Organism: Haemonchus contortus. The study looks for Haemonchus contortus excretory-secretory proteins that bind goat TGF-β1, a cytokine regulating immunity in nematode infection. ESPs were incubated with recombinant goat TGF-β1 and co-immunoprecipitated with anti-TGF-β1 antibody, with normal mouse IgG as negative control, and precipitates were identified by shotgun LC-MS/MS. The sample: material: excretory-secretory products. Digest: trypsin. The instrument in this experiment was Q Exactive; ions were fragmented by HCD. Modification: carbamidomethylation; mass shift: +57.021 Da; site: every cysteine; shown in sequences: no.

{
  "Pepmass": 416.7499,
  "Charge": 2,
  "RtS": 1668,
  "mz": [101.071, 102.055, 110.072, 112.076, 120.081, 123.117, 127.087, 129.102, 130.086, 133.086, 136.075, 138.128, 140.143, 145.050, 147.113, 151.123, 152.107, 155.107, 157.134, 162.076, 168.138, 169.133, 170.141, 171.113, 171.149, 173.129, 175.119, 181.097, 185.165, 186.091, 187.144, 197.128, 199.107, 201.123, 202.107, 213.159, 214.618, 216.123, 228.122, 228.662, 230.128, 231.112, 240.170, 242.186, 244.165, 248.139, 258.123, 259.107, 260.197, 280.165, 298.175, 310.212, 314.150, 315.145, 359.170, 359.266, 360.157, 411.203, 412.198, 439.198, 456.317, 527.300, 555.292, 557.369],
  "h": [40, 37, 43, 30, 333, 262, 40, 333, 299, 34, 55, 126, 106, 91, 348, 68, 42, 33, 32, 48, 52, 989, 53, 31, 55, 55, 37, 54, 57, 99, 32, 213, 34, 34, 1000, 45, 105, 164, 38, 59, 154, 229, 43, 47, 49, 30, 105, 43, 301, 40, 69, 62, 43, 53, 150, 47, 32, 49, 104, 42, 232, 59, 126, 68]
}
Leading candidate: QFTPVLK [secure, 99%]
Modified residues: none
Intensity explained: 35%
Precursor neutral mass: 831.485 Da
Residues whose order the peaks leave open: Q1-F2
Fragment annotation: {"a1": 101.071, "immonium F": 120.081, "y1-H2O": 129.102, "y1-NH3": 130.086, "y1": 147.113, "y4²⁺": 228.662, "y2-H2O": 242.186, "a2": 248.139, "b2-H2O": 258.123, "b2-NH3": 259.107, "y2": 260.197, "int. TPV-H2O": 280.165, "int. TPV": 298.175, "int. PVL": 310.212, "b3-H2O": 359.170, "y3": 359.266, "b3-NH3": 360.157, "y4": 456.317, "b5-H2O": 555.292, "y5": 557.369}